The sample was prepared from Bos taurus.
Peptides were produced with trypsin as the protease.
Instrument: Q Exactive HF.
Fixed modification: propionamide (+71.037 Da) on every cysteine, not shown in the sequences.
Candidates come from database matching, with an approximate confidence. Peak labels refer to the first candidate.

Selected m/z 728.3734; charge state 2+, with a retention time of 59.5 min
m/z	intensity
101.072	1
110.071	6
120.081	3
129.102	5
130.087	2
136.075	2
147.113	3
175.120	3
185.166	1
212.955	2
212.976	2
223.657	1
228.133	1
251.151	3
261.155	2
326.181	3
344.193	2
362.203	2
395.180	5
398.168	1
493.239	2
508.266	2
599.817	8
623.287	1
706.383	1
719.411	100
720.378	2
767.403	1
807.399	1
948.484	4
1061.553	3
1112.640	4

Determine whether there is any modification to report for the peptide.
None.

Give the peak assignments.
110.071  imm H
129.102  y1-H2O
130.087  y1-NH3
147.113  y1
228.133  int(AGV)
261.155  y2
344.193  y3-H2O
362.203  y3
395.180  b3
493.239  y4
508.266  b4
599.817  y11 2+
623.287  b5
720.378  y7
807.399  b7
948.484  y9
1061.553  y10

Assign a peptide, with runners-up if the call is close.
WAHLDIAGVMTNK (confidence 99%)

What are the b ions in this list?
b3, b4, b5 and b7.

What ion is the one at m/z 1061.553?
m/z 1061.553: y10, the last 10 residues (LDIAGVMTNK), charge 1+.

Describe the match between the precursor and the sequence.
We calculate m/z 728.3743, so the error is -1.2 ppm.